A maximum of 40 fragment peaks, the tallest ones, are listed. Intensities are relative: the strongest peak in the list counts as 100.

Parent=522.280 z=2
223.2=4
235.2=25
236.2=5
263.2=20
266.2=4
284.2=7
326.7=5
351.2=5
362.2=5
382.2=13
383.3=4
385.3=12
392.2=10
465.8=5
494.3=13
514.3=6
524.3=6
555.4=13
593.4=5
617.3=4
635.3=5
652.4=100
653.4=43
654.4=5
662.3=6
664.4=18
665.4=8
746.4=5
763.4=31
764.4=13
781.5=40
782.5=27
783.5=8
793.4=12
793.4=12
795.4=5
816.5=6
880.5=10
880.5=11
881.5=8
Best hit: YVEPGLTHK
P(correct): 0.99
Elemental formula: C48H74N12O14
Calculated monoisotopic mass: 1042.5447 Da
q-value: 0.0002
Organism: Saccharomyces cerevisiae
Marked peaks:
ion	m/z
a2	235.2
b2	263.2
y2-H2O	266.2
y2	284.2
y6++	326.7
y7-H2O++	382.2
y3	385.3
b3	392.2
y5	555.4
y6-NH3	635.3
y6	652.4
y6 iso1	653.4
y7-H2O	763.4
y7	781.5
y8	880.5
y8 iso1	881.5

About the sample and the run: The sample is from Saccharomyces cerevisiae. The sample: strain: BY4741; material: isolated vacuoles; genotype: vps35 deletion; time: stationary phase. Cleaved with trypsin. Fragment masses are of low resolution, good to about 0.5 m/z.